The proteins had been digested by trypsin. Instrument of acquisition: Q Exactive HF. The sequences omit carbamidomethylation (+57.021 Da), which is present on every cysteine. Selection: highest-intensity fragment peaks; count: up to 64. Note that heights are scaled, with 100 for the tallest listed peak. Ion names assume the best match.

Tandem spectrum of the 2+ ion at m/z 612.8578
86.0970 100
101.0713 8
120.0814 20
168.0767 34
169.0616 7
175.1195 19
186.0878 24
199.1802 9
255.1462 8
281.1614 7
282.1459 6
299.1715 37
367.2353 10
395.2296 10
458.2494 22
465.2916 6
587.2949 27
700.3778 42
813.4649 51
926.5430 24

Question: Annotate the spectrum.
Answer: 175.1195 = y1 +R; 458.2494 = y3 +WP; 587.2949 = y4 +E; 700.3778 = y5 +I; 813.4649 = y6 +L; 926.5430 = y7 +I; 186.0878 = b2 +QG; 299.1715 = b3 +L; 255.1462 = y2-NH3; 168.0767 = b2-H2O; 169.0616 = b2-NH3; 281.1614 = b3-H2O; 282.1459 = b3-NH3; 395.2296 = b4-NH3; 101.0713 = a1; 86.0970 = immonium L/I

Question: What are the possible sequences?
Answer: QGLILIEWPR
Estimated probability: 99%
Competing matches: n/a

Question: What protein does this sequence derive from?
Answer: Lipoprotein (PWF71_09485, A0AAJ5SEH1, Microbacterium maritypicum), residues 179 to 188; number of other genes with the same peptide: 2.